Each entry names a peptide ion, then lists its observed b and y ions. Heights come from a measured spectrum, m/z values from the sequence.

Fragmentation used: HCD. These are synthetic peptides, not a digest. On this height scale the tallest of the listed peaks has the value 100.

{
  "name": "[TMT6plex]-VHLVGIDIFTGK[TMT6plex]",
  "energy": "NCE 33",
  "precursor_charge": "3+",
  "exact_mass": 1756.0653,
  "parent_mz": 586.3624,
  "MZ": [233.652, 267.676, 290.194, 329.239, 339.729, 341.210, 368.239, 376.276, 424.781, 433.297, 466.298, 482.295, 534.345, 538.837, 579.382, 612.371, 678.450, 681.413, 735.471, 794.497, 848.556, 909.524, 963.582, 1076.667, 1079.630],
  "RelativeIntensity": [2, 1, 8, 1, 9, 1, 19, 4, 4, 28, 11, 100, 36, 9, 8, 1, 5, 22, 4, 3, 1, 4, 6, 2, 1],
  "label": ["b2^2+", "y3^2+", "b3^2+", "b1", "b4^2+", "y4^2+", "b5^2+", "y1", "b6^2+", "y2", "b2", "b7^2+", "y3", "b8^2+", "b3", "b9^2+", "b4", "y4", "b5", "y5", "b6", "y6", "b7", "b8", "y8"]
}

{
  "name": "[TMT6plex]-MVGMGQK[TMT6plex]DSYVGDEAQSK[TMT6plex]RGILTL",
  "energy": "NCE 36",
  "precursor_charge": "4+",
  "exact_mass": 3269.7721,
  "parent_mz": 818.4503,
  "MZ": [132.102, 233.150, 361.211, 460.279, 517.301, 595.843, 622.898, 648.341, 653.357, 658.417, 672.440, 696.873, 722.938, 778.404, 808.962, 813.460, 827.938, 833.421, 856.449, 858.496, 875.153, 913.963, 918.834, 937.841, 938.161, 940.028, 970.863, 978.484, 983.544, 1041.057, 1377.747],
  "RelativeIntensity": [3, 11, 43, 20, 13, 16, 4, 12, 71, 46, 4, 20, 100, 28, 14, 10, 18, 4, 8, 16, 6, 59, 7, 20, 22, 7, 26, 23, 37, 10, 5],
  "label": ["y1", "y2", "b1", "b2", "b3", "b7^2+", "y9^2+", "b4", "b8^2+", "y10^2+", "y6", "b9^2+", "y11^2+", "b10^2+", "y13^2+", "y18^3+", "b11^2+", "b6", "b12^2+", "y14^2+", "y20^3+", "b13^2+", "y21^3+", "y22^3+", "b20^3+", "y15^2+", "y23^3+", "b14^2+", "y16^2+", "y17^2+", "y21^2+"]
}

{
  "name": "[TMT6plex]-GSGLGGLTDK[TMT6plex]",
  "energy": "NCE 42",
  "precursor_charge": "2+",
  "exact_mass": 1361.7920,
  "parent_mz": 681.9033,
  "MZ": [287.192, 374.224, 376.276, 431.245, 491.303, 544.329, 592.350, 601.351, 658.372, 705.434, 762.456, 771.456, 819.477, 872.504, 932.561, 987.531, 989.583, 1076.615],
  "RelativeIntensity": [21, 16, 100, 29, 16, 22, 19, 18, 29, 7, 10, 19, 18, 6, 3, 25, 4, 4],
  "label": ["b1", "b2", "y1", "b3", "y2", "b4", "y3", "b5", "b6", "y4", "y5", "b7", "y6", "b8", "y7", "b9", "y8", "y9"]
}

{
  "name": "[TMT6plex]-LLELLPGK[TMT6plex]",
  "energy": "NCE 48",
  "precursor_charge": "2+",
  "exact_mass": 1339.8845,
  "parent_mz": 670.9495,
  "MZ": [343.254, 376.276, 433.297, 443.284, 456.338, 530.350, 585.381, 643.434, 698.465, 756.518, 811.549, 885.561],
  "RelativeIntensity": [66, 26, 14, 1, 39, 86, 100, 10, 30, 2, 5, 1],
  "label": ["b1", "y1", "y2", "y6^2+", "b2", "y3", "b3", "y4", "b4", "y5", "b5", "y6"]
}

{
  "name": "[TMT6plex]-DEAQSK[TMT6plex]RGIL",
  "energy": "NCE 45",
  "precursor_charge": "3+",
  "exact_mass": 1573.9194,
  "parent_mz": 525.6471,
  "MZ": [132.102, 245.186, 345.197, 408.287, 451.803, 458.309, 474.240, 515.832, 545.277, 551.351, 559.316, 615.872, 673.335, 760.367, 902.598],
  "RelativeIntensity": [19, 3, 83, 2, 4, 8, 100, 2, 54, 10, 30, 19, 20, 9, 1],
  "label": ["y1", "y2", "b1", "y5^2+", "y6^2+", "y4", "b2", "y7^2+", "b3", "y8^2+", "b6^2+", "y9^2+", "b4", "b5", "y6"]
}

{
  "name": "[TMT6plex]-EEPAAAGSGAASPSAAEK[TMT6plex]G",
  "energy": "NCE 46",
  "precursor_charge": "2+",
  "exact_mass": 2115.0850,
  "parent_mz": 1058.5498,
  "MZ": [359.213, 433.297, 488.255, 562.340, 585.308, 633.377, 656.345, 704.414, 727.382, 791.446, 798.419, 855.441, 888.499, 942.473, 975.531, 999.494, 1046.568, 1070.532, 1141.569, 1174.627, 1228.601],
  "RelativeIntensity": [100, 34, 74, 13, 24, 13, 40, 7, 29, 4, 11, 6, 17, 4, 5, 6, 2, 6, 3, 1, 2],
  "label": ["b1", "y2", "b2", "y3", "b3", "y4", "b4", "y5", "b5", "y6", "b6", "b7", "y7", "b8", "y8", "b9", "y9", "b10", "b11", "y11", "b12"]
}